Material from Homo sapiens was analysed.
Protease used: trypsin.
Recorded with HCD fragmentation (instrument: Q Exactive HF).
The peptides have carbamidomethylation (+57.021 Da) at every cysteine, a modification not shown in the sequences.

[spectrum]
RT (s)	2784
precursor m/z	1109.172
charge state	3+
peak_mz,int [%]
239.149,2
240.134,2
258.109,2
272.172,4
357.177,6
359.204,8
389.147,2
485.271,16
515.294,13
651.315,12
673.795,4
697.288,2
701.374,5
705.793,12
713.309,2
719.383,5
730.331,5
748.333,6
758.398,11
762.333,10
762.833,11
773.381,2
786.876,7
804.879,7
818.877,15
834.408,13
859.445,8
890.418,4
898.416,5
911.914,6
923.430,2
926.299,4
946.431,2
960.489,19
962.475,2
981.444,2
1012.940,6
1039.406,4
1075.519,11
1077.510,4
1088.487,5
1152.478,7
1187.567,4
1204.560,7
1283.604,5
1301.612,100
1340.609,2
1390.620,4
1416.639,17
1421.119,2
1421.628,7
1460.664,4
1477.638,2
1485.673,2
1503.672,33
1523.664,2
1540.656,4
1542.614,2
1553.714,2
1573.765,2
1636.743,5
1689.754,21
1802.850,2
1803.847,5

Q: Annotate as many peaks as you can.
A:
- y2 +PR, 272.172
- y3 +S, 359.204
- y5 +GV, 515.294
- y6 +W, 701.374
- y7 +G, 758.398
- y8 +T, 859.445
- y9 +T, 960.489
- y10 +D, 1075.519
- y11 +E, 1204.560
- y12 +P, 1301.612
- y12^2, 651.315
- y13 +D, 1416.639
- y14 +S, 1503.672
- y15 +W, 1689.754
- y16 +L, 1802.850
- y25^2, 1421.119
- b4, 485.271
- b6 +PH, 719.383
- b7 +D, 834.408
- b12^2, 705.793
- b13 +L, 1523.664
- b13^2, 762.333
- b14 +L, 1636.743
- b14^2, 818.877
- b15^2 +W, 911.914
- b17^2 +SD, 1012.940
- y12-18, 1283.604
- y14-18, 1485.673
- b2-18, 239.149
- b2-17, 240.134
- b16-18^2, 946.431
- int. QE, 258.109
- int. QEV, 357.177
- int. CDL, 389.147
- b13^2 isotope, 762.833
- y25^2 isotope, 1421.628
- y16 isotope, 1803.847

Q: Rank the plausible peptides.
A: KQEVPHDGPM[Oxidation]CDLLWSDPEDTTGWGVSPR
Certainty: 99%
Next best: none

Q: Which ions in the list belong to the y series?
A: y2, y3, y5, y6, y7, y8, y9, y10, y11, y12, y13, y14, y15, y16 and y25.